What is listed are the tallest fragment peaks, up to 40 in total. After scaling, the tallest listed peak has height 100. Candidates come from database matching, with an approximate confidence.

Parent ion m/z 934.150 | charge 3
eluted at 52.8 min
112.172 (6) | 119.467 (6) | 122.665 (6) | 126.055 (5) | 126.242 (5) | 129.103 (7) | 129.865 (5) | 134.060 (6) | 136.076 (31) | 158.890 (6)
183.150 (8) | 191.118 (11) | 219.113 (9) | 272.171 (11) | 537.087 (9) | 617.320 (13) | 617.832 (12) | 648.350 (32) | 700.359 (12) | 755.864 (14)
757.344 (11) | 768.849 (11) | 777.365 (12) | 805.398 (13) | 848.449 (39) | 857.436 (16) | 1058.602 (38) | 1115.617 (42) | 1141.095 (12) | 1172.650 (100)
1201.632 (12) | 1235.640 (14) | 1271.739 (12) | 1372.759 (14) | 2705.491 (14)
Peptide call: GHPEPQPTN[+0.9840]TPLSATVGGPISLFTQPR
Confidence: unlikely, 35%
Other possibilities: GHPEPQPTNTPLSATVGGPISLFTQPR at M+1, unlikely, 30%; GHPEPQ[+0.9840]PTNTPLSATVGGPISLFTQPR, unlikely, 25%
Organism: Homo sapiens
Identified fragments (first sequence):
| m/z | ion |
|---|---|
| 272.171 | y2+ |
| 648.350 | y5+ |
| 848.449 | y7+ |
| 1058.602 | y9+ |
| 1115.617 | y10+ |
| 1172.650 | y11+ |
| 1372.759 | y13+ |

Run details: The specimen is from Homo sapiens. Enzymatic digestion was performed using trypsin. Ions fragmented via HCD.